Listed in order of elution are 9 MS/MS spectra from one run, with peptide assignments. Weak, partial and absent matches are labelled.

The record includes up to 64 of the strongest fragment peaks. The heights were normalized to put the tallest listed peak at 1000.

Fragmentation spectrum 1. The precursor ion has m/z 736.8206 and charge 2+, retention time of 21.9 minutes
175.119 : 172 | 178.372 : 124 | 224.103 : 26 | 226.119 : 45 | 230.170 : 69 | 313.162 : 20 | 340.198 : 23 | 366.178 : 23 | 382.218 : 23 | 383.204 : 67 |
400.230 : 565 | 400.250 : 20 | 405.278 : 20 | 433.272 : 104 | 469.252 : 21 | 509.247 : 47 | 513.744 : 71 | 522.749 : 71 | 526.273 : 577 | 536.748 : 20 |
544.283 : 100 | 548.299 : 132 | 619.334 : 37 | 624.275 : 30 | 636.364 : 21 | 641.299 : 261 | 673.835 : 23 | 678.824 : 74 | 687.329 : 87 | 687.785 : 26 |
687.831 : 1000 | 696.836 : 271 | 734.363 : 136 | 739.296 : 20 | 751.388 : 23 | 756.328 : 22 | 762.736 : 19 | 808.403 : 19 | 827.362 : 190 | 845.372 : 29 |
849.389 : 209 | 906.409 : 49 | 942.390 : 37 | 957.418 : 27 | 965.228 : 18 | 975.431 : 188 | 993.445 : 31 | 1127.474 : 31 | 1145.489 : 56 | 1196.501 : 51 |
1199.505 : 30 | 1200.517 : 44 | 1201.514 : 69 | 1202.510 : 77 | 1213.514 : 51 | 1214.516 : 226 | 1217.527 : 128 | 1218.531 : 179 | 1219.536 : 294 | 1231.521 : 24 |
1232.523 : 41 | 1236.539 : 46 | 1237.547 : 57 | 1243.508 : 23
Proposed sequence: [TMTpro]-QDADDGS[Phospho]PQR
Confidence in the match: 99%
Theoretical neutral mass: 1471.6265 Da
Backbone bonds with an ion: 8 of 9
Explained peaks:
- 175.119: y_1
- 226.119: internal PQ
- 382.218: y_3-H2O
- 383.204: y_3-NH3
- 400.230: y_3
- 405.278: a_1
- 433.272: b_1
- 469.252: y_4-H3PO4
- 526.273: y_5-H3PO4
- 548.299: b_2
- 619.334: b_3
- 641.299: y_6-H3PO4
- 687.831: p-H3PO4++
- 734.363: b_4
- 756.328: y_7-H3PO4
- 827.362: y_8-H3PO4
- 849.389: b_5
- 906.409: b_6
- 942.390: y_9-H3PO4
- 975.431: b_7-H3PO4

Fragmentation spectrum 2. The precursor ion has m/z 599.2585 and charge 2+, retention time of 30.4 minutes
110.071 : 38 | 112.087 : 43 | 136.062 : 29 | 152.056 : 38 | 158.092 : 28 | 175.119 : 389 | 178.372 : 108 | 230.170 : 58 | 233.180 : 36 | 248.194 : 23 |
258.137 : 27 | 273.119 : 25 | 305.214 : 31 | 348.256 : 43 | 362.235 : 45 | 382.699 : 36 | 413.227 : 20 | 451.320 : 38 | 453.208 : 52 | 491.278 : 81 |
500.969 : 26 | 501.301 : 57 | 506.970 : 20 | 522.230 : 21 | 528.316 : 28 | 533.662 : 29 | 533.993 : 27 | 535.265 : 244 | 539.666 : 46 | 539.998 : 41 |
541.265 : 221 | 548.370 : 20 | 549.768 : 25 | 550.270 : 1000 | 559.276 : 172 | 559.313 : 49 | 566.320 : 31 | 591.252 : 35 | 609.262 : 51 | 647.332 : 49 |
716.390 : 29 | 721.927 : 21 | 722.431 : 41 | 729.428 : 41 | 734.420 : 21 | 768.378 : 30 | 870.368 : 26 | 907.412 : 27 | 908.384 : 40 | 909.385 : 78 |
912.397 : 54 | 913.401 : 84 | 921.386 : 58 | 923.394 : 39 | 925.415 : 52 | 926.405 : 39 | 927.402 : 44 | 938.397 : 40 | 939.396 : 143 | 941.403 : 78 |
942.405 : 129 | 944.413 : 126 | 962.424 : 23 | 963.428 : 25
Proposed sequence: [TMTpro]-GESS[Phospho]YDR
Confidence in the match: 85%
Alternatives: [TMTpro]-GES[Phospho]SYDR - 15%
Too few site-determining ions to place the modification firmly.
Theoretical neutral mass: 1196.5035 Da
Backbone bonds with an ion: 4 of 6
Explained peaks for the leading candidate:
- 112.087: imm. R-NH3
- 158.092: y_1-NH3
- 175.119: y_1
- 273.119: y_2-NH3
- 305.214: cleaved tag
- 362.235: b_1
- 453.208: y_3
- 491.278: b_2
- 522.230: y_4-H3PO4
- 550.270: p-H3PO4++
- 609.262: y_5-H3PO4
- 647.332: b_4-H3PO4
- 925.415: b_6-H3PO4

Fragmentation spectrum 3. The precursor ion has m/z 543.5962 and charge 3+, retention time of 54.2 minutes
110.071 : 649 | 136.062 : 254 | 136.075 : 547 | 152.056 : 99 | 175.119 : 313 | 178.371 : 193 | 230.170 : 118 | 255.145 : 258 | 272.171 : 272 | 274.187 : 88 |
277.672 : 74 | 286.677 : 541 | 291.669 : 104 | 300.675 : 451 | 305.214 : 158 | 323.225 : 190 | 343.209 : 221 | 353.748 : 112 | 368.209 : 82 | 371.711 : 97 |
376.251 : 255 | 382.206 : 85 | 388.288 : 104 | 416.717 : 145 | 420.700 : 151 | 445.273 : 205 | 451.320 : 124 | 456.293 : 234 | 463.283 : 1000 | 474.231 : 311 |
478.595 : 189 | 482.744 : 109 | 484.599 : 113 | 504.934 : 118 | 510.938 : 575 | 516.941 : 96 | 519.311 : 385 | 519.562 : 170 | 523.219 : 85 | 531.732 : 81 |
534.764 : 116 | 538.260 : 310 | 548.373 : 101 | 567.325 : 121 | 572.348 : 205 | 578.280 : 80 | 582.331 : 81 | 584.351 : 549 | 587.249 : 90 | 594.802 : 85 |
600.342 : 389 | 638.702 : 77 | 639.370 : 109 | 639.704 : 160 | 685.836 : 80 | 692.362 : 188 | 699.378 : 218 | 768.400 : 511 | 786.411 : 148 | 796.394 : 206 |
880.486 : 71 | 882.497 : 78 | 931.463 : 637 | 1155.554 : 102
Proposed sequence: [TMTpro]-ASHYS[Phospho]DQLAPR
Confidence in the match: 99%
Theoretical neutral mass: 1627.7680 Da
Backbone bonds with an ion: 10 of 10
Explained peaks:
- 110.071: imm. H
- 136.075: imm. Y
- 175.119: y_1
- 255.145: y_2-NH3
- 272.171: y_2
- 291.669: b_3-H2O++
- 300.675: b_3++
- 305.214: cleaved tag
- 343.209: y_3
- 376.251: b_1
- 382.206: b_4++
- 416.717: b_5-H3PO4++
- 445.273: b_2-H2O
- 456.293: y_4
- 463.283: b_2
- 474.231: b_6-H3PO4++
- 510.938: p-H3PO4+++
- 523.219: b_6++
- 534.764: y_9-H3PO4++
- 538.260: b_7-H3PO4++
- 567.325: y_5-NH3
- 572.348: a_3
- 578.280: y_10-H3PO4++
- 582.331: b_3-H2O
- 584.351: y_5
- 587.249: b_7++
- 594.802: b_8-H3PO4++
- 600.342: b_3
- 699.378: y_6
- 768.400: y_7-H3PO4
- 931.463: y_8-H3PO4
- 1155.554: y_10-H3PO4

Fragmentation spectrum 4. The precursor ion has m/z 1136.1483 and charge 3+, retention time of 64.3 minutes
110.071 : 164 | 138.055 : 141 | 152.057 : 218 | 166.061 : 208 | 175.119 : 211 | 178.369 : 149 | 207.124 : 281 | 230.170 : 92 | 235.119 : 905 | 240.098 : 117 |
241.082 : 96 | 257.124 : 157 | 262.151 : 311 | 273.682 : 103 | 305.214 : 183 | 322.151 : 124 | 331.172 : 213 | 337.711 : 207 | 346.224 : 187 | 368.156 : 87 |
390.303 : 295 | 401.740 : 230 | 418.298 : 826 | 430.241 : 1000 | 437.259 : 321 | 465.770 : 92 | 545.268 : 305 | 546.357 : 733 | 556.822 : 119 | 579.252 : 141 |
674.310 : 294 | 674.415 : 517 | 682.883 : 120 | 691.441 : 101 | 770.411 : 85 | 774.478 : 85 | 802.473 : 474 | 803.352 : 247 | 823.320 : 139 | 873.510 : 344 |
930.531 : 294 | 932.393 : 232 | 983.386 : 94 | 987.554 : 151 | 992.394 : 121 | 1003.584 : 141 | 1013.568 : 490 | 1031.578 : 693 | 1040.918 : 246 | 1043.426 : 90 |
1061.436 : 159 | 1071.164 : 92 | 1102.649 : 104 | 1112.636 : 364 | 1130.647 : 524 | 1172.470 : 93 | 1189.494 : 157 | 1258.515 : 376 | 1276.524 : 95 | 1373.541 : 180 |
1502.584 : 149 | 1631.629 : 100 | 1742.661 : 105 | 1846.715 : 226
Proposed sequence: [TMTpro]-IQQQAGTVPHS[Phospho]QEEDSQEEEEDVS[Phospho]SR
Confidence in the match: 80%
Alternatives: [TMTpro]-IQQQAGTVPHSQEEDS[Phospho]QEEEEDVS[Phospho]SR - 10%
Too few site-determining ions to place the modification firmly.
Explained peaks for the leading candidate:
- 110.071: imm. H
- 175.119: y_1
- 207.124: internal PH-CO
- 235.119: internal PH
- 257.124: internal QQ
- 262.151: y_2
- 305.214: cleaved tag
- 331.172: y_3-H3PO4
- 390.303: a_1
- 418.298: b_1
- 430.241: y_4-H3PO4
- 545.268: y_5-H3PO4
- 546.357: b_2
- 674.310: y_6-H3PO4
- 674.415: b_3
- 682.883: b_10++
- 774.478: a_4
- 802.473: b_4
- 803.352: y_7-H3PO4
- 873.510: b_5
- 930.531: b_6
- 932.393: y_8-H3PO4
- 1003.584: a_7
- 1013.568: b_7-H2O
- 1031.578: b_7
- 1061.436: y_9-H3PO4
- 1102.649: a_8
- 1112.636: b_8-H2O
- 1130.647: b_8
- 1189.494: y_10-H3PO4
- 1276.524: y_11-H3PO4

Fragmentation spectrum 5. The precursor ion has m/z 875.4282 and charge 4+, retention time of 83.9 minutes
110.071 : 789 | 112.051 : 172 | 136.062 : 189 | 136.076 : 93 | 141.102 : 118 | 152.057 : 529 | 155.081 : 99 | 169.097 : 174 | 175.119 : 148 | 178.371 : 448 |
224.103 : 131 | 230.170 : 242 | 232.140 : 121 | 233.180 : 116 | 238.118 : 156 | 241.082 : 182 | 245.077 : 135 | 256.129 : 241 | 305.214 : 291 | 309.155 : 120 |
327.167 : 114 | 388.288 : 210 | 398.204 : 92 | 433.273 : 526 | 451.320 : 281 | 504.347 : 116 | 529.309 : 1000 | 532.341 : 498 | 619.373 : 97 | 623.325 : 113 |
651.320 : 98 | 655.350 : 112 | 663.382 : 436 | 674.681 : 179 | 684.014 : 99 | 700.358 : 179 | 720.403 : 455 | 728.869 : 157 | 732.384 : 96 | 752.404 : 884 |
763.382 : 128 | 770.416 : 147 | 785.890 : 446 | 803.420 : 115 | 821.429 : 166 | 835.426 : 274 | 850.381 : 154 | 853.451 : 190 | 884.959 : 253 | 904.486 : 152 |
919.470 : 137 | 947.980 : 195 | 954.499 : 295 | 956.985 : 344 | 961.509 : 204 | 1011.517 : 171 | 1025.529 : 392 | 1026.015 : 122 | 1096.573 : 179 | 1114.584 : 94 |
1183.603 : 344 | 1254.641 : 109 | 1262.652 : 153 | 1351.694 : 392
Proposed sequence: [TMTpro]-QVMGPSGPGFHGNVVSGHPASAATTPGS[Phospho]PSLGR
Confidence in the match: 98%
Theoretical neutral mass: 3497.6836 Da
Backbone bonds with an ion: 18 of 32
Explained peaks:
- 110.071: imm. H
- 141.102: internal PA-CO
- 155.081: internal GP
- 169.097: internal PA
- 175.119: y_1
- 232.140: y_2
- 238.118: internal PAS-H2O
- 256.129: internal PAS
- 305.214: cleaved tag
- 327.167: internal PASA
- 398.204: internal PASAA
- 433.273: b_1
- 504.347: a_2
- 529.309: y_5
- 532.341: b_2
- 655.350: y_7-H3PO4
- 663.382: b_3
- 684.014: b_18+++
- 700.358: b_11++
- 720.403: b_4
- 728.869: b_12++
- 752.404: y_8-H3PO4
- 785.890: b_13++
- 835.426: b_14++
- 850.381: y_8
- 853.451: y_9-H3PO4
- 884.959: b_15++
- 904.486: b_6
- 919.470: b_16-H2O++
- 947.980: b_17-H2O++
- 954.499: y_10-H3PO4
- 956.985: b_17++
- 961.509: b_7
- 1096.573: y_12-H3PO4
- 1183.603: y_13-H3PO4
- 1254.641: y_14-H3PO4
- 1262.652: b_10
- 1351.694: y_15-H3PO4

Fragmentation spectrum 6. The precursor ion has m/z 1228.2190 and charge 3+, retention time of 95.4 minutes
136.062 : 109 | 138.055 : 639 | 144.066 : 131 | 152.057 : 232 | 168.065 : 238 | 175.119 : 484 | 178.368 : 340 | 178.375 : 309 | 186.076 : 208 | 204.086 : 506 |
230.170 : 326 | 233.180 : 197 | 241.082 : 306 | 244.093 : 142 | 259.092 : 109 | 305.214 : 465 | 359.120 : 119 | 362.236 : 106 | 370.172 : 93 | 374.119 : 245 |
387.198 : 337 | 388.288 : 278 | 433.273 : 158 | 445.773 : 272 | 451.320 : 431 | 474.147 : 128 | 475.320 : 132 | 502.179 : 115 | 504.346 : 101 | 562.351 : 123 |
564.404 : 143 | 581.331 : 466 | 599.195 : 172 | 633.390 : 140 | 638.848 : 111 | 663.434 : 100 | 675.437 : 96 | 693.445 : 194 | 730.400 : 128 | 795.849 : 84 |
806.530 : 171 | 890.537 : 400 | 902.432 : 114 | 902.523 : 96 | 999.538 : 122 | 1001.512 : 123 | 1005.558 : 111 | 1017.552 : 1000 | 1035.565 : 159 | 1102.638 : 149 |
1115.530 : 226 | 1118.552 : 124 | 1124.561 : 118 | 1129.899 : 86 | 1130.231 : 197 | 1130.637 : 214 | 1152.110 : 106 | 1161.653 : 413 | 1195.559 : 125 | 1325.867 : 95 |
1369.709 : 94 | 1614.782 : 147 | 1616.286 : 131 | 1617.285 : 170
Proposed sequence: [Acetyl]-TDDQDC[Carbamidomethyl]AAELEK[TMTpro]VDS[Phospho]SSEDGVDAK[TMTpro]PDR
Confidence in the match: 40%
Alternatives: [Acetyl]-TDDQDC[Carbamidomethyl]AAELEK[TMTpro]VDSSS[Phospho]EDGVDAK[TMTpro]PDR - 25%; [Acetyl]-TDDQDC[Carbamidomethyl]AAELEK[TMTpro]VDSS[Phospho]SEDGVDAK[TMTpro]PDR - 25%
Too few site-determining ions to place the modification firmly.
Explained peaks for the leading candidate:
- 144.066: b_1
- 175.119: y_1
- 241.082: b_2-H2O
- 259.092: b_2
- 305.214: cleaved tag
- 359.120: internal DDQ
- 370.172: y_3-NH3
- 374.119: b_3
- 387.198: y_3
- 445.773: y_5++
- 474.147: internal DDQD
- 502.179: b_4
- 581.331: y_8++
- 599.195: b_5-H2O
- 638.848: y_9++
- 675.437: internal LEK[TMTpro]
- 890.537: y_5
- 1005.558: y_6
- 1161.653: y_8
- 1195.559: p-H3PO4+++

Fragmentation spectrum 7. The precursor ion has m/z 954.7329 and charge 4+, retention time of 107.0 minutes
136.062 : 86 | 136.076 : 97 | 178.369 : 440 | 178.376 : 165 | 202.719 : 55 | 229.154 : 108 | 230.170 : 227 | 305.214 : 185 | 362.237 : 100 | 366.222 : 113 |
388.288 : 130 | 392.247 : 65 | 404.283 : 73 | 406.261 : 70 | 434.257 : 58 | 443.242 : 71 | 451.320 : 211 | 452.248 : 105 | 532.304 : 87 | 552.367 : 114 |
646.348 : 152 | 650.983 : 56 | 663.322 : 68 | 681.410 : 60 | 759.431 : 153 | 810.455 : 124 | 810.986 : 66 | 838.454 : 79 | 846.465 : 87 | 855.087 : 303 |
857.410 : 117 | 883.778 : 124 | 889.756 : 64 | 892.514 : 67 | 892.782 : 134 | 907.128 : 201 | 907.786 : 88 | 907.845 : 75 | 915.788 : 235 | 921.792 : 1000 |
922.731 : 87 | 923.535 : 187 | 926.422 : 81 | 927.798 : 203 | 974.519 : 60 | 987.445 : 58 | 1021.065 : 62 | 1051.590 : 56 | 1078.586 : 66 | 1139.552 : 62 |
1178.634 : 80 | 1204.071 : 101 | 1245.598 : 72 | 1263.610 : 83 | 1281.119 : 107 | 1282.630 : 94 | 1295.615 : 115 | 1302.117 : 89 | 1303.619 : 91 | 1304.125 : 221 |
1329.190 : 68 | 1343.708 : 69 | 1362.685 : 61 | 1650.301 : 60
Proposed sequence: [TMTpro]-TGS[Phospho]NISGASSDVSLDEQYK[TMTpro]HQLEETK[TMTpro]
Confidence in the match: 98%
Theoretical neutral mass: 3814.9084 Da
Backbone bonds with an ion: 14 of 25
Explained peaks:
- 136.076: imm. Y
- 305.214: cleaved tag
- 406.261: b_1
- 451.320: y_1
- 532.304: b_3-H3PO4
- 552.367: y_2
- 646.348: b_4-H3PO4
- 681.410: y_3
- 759.431: b_5-H3PO4
- 810.455: y_4
- 810.986: y_8++
- 846.465: b_6-H3PO4
- 857.410: b_5
- 892.514: y_9++
- 923.535: y_5
- 926.422: b_6-H2O
- 974.519: b_8-H3PO4
- 1021.065: y_11++
- 1051.590: y_6
- 1078.586: y_12++
- 1178.634: y_14++
- 1263.610: b_11-H3PO4
- 1329.190: y_17++
- 1362.685: b_12-H3PO4

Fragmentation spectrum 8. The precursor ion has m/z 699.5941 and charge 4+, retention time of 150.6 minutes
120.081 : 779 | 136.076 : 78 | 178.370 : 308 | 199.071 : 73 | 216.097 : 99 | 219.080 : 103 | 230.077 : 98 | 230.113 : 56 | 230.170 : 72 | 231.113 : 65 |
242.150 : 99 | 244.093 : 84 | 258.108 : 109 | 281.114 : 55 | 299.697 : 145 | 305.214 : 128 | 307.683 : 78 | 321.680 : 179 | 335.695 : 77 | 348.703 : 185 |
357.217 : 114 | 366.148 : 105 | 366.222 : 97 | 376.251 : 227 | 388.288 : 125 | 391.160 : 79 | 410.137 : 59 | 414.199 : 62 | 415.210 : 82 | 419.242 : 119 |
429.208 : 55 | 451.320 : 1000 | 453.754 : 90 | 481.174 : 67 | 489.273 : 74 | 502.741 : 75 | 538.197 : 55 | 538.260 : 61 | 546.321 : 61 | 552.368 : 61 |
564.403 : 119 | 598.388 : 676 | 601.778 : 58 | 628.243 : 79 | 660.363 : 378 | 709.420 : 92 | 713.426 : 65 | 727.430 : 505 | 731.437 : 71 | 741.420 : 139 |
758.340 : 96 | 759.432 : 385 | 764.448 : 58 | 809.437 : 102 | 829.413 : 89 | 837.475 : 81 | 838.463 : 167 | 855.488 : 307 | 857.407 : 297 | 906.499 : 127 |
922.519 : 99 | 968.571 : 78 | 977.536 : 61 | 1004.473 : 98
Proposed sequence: [TMTpro]-ATS[Phospho]NVFAM[Oxidation]FDQSQIQEFK[TMTpro]
Confidence in the match: 70%
Alternatives: [TMTpro]-AT[Phospho]SNVFAM[Oxidation]FDQSQIQEFK[TMTpro] - 30%
Too few site-determining ions to place the modification firmly.
Explained peaks for the leading candidate:
- 120.081: imm. F
- 216.097: internal QS
- 219.080: internal AM[Oxidation]
- 230.113: internal QE-CO
- 242.150: internal QI
- 244.093: internal DQ
- 258.108: internal QE
- 299.697: y_2++
- 305.214: cleaved tag
- 366.148: internal FAM[Oxidation]
- 376.251: b_1
- 391.160: internal FDQ
- 410.137: internal M[Oxidation]FD
- 419.242: y_4-H2O++
- 451.320: y_1
- 481.174: internal AM[Oxidation]FD
- 538.197: internal M[Oxidation]FDQ
- 546.321: b_3-H3PO4
- 598.388: y_2
- 660.363: b_4-H3PO4
- 709.420: y_3-H2O
- 727.430: y_3
- 758.340: b_4
- 759.432: b_5-H3PO4
- 829.413: a_5
- 837.475: y_4-H2O
- 838.463: y_4-NH3
- 855.488: y_4
- 857.407: b_5
- 906.499: b_6-H3PO4
- 968.571: y_5
- 977.536: b_7-H3PO4
- 1004.473: b_6

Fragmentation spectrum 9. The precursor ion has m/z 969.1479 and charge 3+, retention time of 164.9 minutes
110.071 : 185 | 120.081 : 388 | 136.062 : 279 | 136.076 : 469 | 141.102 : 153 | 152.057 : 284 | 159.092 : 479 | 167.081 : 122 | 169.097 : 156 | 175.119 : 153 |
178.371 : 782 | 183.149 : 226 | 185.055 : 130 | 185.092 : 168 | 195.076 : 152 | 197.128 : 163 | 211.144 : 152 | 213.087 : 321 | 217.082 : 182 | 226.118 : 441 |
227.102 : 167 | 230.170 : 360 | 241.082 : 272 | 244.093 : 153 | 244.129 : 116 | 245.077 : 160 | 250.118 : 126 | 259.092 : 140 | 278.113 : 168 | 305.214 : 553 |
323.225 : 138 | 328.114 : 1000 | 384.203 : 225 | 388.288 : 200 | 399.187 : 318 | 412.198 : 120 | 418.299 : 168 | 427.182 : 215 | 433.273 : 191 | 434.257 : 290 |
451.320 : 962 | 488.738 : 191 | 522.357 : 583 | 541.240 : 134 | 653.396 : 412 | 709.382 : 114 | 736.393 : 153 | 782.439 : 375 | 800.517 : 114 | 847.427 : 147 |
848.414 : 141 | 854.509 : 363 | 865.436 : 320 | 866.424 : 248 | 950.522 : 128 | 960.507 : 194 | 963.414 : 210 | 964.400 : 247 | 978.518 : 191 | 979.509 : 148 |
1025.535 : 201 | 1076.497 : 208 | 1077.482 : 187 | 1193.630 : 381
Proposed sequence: [TMTpro]-QSS[Phospho]FEIPDDVPLPAGWEMAK[TMTpro]
Confidence in the match: 55%
Alternatives: [TMTpro]-QS[Phospho]SFEIPDDVPLPAGWEMAK[TMTpro] - 45%
Too few site-determining ions to place the modification firmly.
Explained peaks for the leading candidate:
- 120.081: imm. F
- 159.092: imm. W
- 226.118: internal PAG
- 305.214: cleaved tag
- 328.114: internal PDD
- 412.198: internal PAGW
- 427.182: internal PDDV
- 433.273: b_1
- 451.320: y_1
- 522.357: y_2
- 541.240: internal PAGWE
- 653.396: y_3
- 736.393: b_4-H3PO4
- 782.439: y_4
- 865.436: b_5-H3PO4
- 963.414: b_5
- 978.518: b_6-H3PO4
- 1025.535: y_6
- 1076.497: b_6
- 1193.630: y_8

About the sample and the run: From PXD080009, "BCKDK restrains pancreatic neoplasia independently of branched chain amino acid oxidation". Sample species: Mus musculus. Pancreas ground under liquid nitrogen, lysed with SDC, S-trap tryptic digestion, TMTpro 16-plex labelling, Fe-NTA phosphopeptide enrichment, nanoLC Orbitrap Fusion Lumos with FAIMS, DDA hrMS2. Experimental condition: material: pancreas tissue; extract: phosphopeptide enrichment (Fe-NTA). Cleaved with trypsin. Instrument used: Orbitrap Fusion Lumos. Fragmentation used: HCD.